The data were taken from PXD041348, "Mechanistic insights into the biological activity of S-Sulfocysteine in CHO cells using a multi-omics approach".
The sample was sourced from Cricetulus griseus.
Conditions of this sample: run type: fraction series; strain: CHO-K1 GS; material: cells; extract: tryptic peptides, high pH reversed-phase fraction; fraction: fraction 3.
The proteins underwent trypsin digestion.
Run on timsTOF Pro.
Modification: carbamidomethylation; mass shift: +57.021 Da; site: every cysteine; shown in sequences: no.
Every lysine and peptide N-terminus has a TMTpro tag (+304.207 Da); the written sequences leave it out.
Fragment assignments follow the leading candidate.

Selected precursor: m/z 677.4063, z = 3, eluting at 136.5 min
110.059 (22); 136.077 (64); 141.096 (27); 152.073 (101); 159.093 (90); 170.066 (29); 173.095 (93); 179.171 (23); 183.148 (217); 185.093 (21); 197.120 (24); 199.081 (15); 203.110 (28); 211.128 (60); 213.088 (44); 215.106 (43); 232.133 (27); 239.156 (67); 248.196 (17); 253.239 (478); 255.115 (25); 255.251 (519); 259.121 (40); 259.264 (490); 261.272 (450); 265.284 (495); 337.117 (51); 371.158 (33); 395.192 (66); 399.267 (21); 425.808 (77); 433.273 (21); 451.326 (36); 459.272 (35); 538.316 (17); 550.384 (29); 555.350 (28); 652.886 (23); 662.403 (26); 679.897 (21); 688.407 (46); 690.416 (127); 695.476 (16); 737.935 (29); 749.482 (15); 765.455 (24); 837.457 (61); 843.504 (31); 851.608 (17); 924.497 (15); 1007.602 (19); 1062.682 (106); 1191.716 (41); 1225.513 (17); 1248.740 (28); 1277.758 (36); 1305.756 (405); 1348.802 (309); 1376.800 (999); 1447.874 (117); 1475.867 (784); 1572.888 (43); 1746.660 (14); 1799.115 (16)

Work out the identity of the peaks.
232.133 -> y2, 555.350 -> y5, 425.808 -> b2++, 1062.682 -> b4, 1191.716 -> b5, 1248.740 -> b6, 1305.756 -> b7, 1376.800 -> b8, 1475.867 -> b9, 843.504 -> b11++, 1799.115 -> b12, 215.106 -> y2-NH3, 538.316 -> y5-NH3, 765.455 -> y8-NH3, 679.897 -> b8-H2O++, 1348.802 -> a8, 1447.874 -> a9

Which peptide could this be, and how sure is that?
LKPDEGGAVPILNV
Confidence: 99%
Also possible: nothing close

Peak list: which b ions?
b2, b4, b5, b6, b7, b8, b9, b11 and b12.

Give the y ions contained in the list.
y2 and y5.

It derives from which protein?
ATP-binding cassette sub-family E member 1 (H671_3g9711, A0A061I9K1), residues 451 to 464.

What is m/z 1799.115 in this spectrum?
That peak, m/z 1799.115, is b12: the first 12 residues (LKPDEGGAVPIL), charge 1+.